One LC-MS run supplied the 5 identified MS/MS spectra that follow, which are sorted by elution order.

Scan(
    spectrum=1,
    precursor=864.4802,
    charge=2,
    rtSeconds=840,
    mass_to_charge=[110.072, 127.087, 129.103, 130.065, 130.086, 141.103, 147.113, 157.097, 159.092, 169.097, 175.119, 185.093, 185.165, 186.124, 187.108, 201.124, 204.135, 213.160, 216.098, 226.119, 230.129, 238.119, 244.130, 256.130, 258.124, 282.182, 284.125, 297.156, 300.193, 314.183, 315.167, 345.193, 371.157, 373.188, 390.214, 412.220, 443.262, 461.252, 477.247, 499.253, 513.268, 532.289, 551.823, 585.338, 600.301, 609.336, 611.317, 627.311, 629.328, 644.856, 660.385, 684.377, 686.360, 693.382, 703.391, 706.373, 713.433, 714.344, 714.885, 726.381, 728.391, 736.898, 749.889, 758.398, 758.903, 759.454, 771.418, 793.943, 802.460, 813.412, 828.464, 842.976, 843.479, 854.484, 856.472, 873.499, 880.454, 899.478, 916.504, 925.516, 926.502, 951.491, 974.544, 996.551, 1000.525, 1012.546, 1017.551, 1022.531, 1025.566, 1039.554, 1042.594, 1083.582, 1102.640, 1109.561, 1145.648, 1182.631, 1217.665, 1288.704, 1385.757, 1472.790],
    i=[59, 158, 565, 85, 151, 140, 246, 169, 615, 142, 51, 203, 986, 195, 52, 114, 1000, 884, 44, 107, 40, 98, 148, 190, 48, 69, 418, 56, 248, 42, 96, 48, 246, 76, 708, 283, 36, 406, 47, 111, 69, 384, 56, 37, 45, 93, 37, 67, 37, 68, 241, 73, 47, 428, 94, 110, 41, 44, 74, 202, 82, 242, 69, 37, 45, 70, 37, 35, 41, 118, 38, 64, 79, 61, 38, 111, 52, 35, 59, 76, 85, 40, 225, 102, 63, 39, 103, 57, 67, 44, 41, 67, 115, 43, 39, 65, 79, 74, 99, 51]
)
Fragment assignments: [(147.113, "y1"), (204.135, "y2"), (390.214, "y3"), (461.252, "y4"), (532.289, "y5"), (660.385, "y6"), (759.454, "y7"), (873.499, "y8"), (974.544, "y9"), (1102.640, "y10"), (551.823, "y10(2+)"), (1217.665, "y11"), (609.336, "y11(2+)"), (1288.704, "y12"), (644.856, "y12(2+)"), (1385.757, "y13"), (693.382, "y13(2+)"), (1472.790, "y14"), (736.898, "y14(2+)"), (129.103, "y1-18"), (130.086, "y1-17"), (186.124, "y2-18"), (187.108, "y2-17"), (373.188, "y3-17"), (856.472, "y8-17"), (684.377, "y13-18(2+)"), (728.391, "y14-17(2+)"), (951.491, "b9-18"), (141.103, "int(PA-28)"), (157.097, "int(SP-28)"), (169.097, "int(PA)"), (185.093, "int(SP)"), (201.124, "int(LS)"), (216.098, "int(TN)"), (230.129, "int(AW-28)"), (238.119, "int(SPA-18)"), (244.130, "int(DK)"), (256.130, "int(SPA)"), (258.124, "int(AW)"), (284.125, "int(PAD)"), (315.167, "int(ADK)"), (371.157, "int(SPAD)"), (412.220, "int(PADK)"), (443.262, "int(KTNV)"), (513.268, "int(PADKT)"), (627.311, "int(PADKTN)"), (159.092, "Imm-W")]
Top candidate: (+43.01)-VLSPADKTNVKAAWGK [confident, 99%]
Neutral mass: 1726.946 Da

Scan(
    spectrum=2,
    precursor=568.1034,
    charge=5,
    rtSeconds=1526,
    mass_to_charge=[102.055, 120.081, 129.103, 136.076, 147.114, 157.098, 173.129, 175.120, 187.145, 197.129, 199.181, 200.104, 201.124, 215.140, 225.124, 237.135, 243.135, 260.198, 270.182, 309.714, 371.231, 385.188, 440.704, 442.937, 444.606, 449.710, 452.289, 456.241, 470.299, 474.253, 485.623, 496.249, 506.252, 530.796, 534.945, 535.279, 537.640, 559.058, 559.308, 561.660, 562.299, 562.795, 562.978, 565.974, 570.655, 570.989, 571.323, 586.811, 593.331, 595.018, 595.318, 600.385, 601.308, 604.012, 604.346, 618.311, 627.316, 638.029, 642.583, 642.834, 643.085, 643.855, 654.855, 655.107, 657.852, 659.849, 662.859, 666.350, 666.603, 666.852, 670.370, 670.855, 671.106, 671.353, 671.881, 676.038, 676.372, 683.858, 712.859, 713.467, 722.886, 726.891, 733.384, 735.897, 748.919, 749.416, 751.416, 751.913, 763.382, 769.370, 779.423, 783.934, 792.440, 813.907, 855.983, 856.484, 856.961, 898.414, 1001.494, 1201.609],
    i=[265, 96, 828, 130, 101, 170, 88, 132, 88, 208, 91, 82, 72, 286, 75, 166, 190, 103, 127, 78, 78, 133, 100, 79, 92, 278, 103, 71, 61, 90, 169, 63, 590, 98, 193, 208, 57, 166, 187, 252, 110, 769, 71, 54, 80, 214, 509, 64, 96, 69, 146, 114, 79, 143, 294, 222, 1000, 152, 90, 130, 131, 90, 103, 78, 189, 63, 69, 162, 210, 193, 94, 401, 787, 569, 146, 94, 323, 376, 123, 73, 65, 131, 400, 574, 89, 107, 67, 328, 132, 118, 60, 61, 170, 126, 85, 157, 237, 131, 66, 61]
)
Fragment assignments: [(175.120, "y1"), (769.370, "y6"), (385.188, "y6(2+)"), (898.414, "y7"), (449.710, "y7(2+)"), (506.252, "y8(2+)"), (562.795, "y9(2+)"), (627.316, "y10(2+)"), (683.858, "y11(2+)"), (456.241, "y11(3+)"), (157.098, "b2"), (270.182, "b3"), (371.231, "b4"), (470.299, "b5"), (735.897, "b14(2+)"), (792.440, "b15(2+)"), (856.961, "b16(2+)"), (440.704, "y7-18(2+)"), (474.253, "y8-64(2+)"), (530.796, "y9-64(2+)"), (595.318, "y10-64(2+)"), (618.311, "y10-18(2+)"), (452.289, "b5-18"), (662.859, "b13-17(2+)"), (726.891, "b14-18(2+)"), (129.103, "a2"), (102.055, "Imm-E"), (120.081, "Imm-F")]
Top candidate: GVITVKDGKTLNDELEIIEGM(+15.99)KFDR [fairly confident, 90%]
Neutral mass: 2835.481 Da

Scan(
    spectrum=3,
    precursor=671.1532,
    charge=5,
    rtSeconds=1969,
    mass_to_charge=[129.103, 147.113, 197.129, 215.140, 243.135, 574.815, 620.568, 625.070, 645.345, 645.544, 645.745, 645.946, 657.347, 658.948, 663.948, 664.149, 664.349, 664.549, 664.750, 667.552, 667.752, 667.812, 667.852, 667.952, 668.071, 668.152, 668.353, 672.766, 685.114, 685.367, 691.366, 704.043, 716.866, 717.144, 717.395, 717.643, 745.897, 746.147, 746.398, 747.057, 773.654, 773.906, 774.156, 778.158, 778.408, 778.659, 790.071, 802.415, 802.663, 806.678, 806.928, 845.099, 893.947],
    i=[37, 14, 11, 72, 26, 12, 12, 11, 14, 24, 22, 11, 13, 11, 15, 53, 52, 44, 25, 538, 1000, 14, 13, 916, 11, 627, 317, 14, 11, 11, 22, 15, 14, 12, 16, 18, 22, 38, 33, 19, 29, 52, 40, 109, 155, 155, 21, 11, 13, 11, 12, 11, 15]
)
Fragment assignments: [(147.113, "y1"), (691.366, "y6"), (574.815, "y10(2+)"), (704.043, "y18(3+)"), (747.057, "y19(3+)"), (790.071, "y20(3+)"), (645.345, "y27(5+)"), (243.135, "b2"), (845.099, "b21(3+)"), (129.103, "y1-18"), (215.140, "a2"), (667.552, "precursor-18(5+)"), (667.752, "precursor-17(5+)"), (645.544, "y27(5+)+i"), (645.745, "y27(5+)+2i"), (645.946, "y27(5+)+3i"), (667.952, "precursor-17(5+)+i"), (668.152, "precursor-17(5+)+2i"), (668.353, "precursor-17(5+)+3i")]
Top candidate: EIEDKLKQEEETLSFIRDSLEKSDQLTK [fairly confident, 90%]
Neutral mass: 3350.730 Da

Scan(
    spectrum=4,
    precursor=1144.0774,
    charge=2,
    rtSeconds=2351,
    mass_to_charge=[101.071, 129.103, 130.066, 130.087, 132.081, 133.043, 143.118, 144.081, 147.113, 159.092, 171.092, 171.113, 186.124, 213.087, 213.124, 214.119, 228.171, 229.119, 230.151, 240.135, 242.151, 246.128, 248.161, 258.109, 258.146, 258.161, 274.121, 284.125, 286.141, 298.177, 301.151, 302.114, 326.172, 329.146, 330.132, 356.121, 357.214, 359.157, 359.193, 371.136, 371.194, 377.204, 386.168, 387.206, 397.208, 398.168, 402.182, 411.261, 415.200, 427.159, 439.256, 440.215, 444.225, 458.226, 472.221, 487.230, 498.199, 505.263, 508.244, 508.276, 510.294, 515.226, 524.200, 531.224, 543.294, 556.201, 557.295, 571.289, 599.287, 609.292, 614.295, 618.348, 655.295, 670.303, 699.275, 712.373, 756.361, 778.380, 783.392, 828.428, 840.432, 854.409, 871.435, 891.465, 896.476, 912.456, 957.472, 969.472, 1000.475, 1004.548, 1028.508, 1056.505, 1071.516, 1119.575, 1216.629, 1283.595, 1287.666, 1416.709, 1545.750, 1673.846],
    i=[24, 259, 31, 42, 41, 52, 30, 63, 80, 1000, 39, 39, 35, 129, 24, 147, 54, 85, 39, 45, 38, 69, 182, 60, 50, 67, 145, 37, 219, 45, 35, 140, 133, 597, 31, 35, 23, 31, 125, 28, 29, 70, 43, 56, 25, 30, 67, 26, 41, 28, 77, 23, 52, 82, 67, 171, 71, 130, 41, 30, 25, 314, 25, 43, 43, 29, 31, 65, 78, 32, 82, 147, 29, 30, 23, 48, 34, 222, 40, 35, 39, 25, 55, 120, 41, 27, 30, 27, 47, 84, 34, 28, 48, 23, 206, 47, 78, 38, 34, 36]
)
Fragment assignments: [(147.113, "y1"), (248.161, "y2"), (377.204, "y3"), (505.263, "y4"), (618.348, "y5"), (778.380, "y6"), (891.465, "y7"), (1004.548, "y8"), (1119.575, "y9"), (1216.629, "y10"), (1287.666, "y11"), (1416.709, "y12"), (1545.750, "y13"), (1673.846, "y14"), (214.119, "b2"), (329.146, "b3"), (515.226, "b4"), (614.295, "b5"), (871.435, "b7"), (1000.475, "b8"), (1071.516, "b9"), (1283.595, "b11"), (129.103, "y1-18"), (130.087, "y1-17"), (230.151, "y2-18"), (359.193, "y3-18"), (828.428, "y14-18(2+)"), (1028.508, "y17-18(2+)"), (854.409, "b7-17"), (186.124, "a2"), (301.151, "a3"), (487.230, "a4"), (213.087, "int(PD)"), (228.171, "int(VK)"), (229.119, "int(LD)"), (240.135, "int(KE-18)"), (242.151, "int(LQ)"), (246.128, "int(LC(+57.02)-28)"), (258.109, "int(QE)"), (258.146, "int(KE)"), (274.121, "int(LC(+57.02))"), (284.125, "int(APD)"), (302.114, "int(DW)"), (326.172, "int(PDI)"), (330.132, "int(EEA)"), (357.214, "int(VKE)"), (359.157, "int(QET)"), (371.194, "int(LQE)"), (387.206, "int(ILC(+57.02))"), (397.208, "int(APDI)"), (402.182, "int(C(+57.02)LQ)"), (415.200, "int(LDW)"), (439.256, "int(PDIL)"), (458.226, "int(KEEA)"), (531.224, "int(C(+57.02)LQE)"), (543.294, "int(WVKE)"), (599.287, "int(PDILC(+57.02))"), (712.373, "int(PDILC(+57.02)L)"), (101.071, "Imm-Q"), (133.043, "Imm-C(cam)"), (159.092, "Imm-W")]
Top candidate: (+43.01)-GLDWVKEEAPDILC(+57.02)LQETK [confident, 99%]
Neutral mass: 2286.140 Da

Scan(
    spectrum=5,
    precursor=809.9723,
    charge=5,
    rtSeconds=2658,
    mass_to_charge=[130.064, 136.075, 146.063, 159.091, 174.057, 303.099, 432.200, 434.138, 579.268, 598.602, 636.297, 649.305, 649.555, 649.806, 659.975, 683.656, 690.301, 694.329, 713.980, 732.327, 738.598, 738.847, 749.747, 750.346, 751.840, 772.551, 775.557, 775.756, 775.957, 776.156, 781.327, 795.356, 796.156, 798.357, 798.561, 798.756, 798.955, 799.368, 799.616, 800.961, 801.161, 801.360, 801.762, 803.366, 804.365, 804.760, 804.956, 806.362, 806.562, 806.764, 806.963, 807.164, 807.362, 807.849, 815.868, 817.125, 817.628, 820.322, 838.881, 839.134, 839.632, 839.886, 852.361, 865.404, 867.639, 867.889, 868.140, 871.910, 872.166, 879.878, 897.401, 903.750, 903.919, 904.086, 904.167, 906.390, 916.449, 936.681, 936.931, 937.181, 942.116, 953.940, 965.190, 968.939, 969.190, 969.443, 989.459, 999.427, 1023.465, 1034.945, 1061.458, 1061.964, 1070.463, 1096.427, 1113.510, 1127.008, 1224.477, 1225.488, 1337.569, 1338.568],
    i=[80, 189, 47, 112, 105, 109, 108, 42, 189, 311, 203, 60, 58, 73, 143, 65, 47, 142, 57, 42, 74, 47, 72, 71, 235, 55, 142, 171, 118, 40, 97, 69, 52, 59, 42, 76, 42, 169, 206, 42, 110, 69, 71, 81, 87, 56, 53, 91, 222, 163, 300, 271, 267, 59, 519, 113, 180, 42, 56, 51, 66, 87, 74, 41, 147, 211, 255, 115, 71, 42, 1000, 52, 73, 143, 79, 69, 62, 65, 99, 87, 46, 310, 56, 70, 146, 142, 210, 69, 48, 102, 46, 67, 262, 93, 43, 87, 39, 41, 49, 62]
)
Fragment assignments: [(432.200, "y3"), (579.268, "y4"), (781.327, "y6"), (852.361, "y7"), (694.329, "y11(2+)"), (751.840, "y12(2+)"), (815.868, "y13(2+)"), (897.401, "y14(2+)"), (598.602, "y14(3+)"), (953.940, "y15(2+)"), (636.297, "y15(3+)"), (989.459, "y16(2+)"), (659.975, "y16(3+)"), (683.656, "y17(3+)"), (865.404, "y22(3+)"), (903.750, "y23(3+)"), (174.057, "b1"), (303.099, "b2"), (434.138, "b3"), (820.322, "b6"), (1096.427, "b8"), (1224.477, "b9"), (1337.569, "b10"), (906.390, "b15(2+)"), (999.427, "b16(2+)"), (1034.945, "b17(2+)"), (690.301, "b17(3+)"), (1070.463, "b18(2+)"), (713.980, "b18(3+)"), (1127.008, "b19(2+)"), (807.362, "y13-17(2+)"), (1061.458, "b18-18(2+)"), (146.063, "a1"), (806.362, "precursor-18(5+)"), (806.562, "precursor-17(5+)"), (136.075, "Imm-Y"), (159.091, "Imm-W"), (806.764, "precursor-17(5+)+i"), (806.963, "precursor-17(5+)+2i"), (807.164, "precursor-17(5+)+3i"), (904.086, "y23(3+)+i"), (1061.964, "b18-18(2+)+i"), (1225.488, "b9+i"), (1338.568, "b10+i")]
Top candidate: (+42.01)-MEMEKEFEQIDKSGSWAAIYQDIRHEASDFPC(+57.02)R [confident, 99%]
Neutral mass: 4044.825 Da

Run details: The biological material was derived from Homo sapiens. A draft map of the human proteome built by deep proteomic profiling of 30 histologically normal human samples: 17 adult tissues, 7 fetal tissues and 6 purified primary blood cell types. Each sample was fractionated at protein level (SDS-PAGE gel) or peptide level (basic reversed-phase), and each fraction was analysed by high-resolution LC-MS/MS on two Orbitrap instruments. Experimental condition: clinical group: histologically normal; time: fetal; material: ovary; extract: basic reversed-phase peptide fractionation; method: basic reversed-phase fractionation, LTQ Orbitrap Velos; fraction: 24. The proteins were cleaved with trypsin. Spectra were acquired by HCD fragmentation.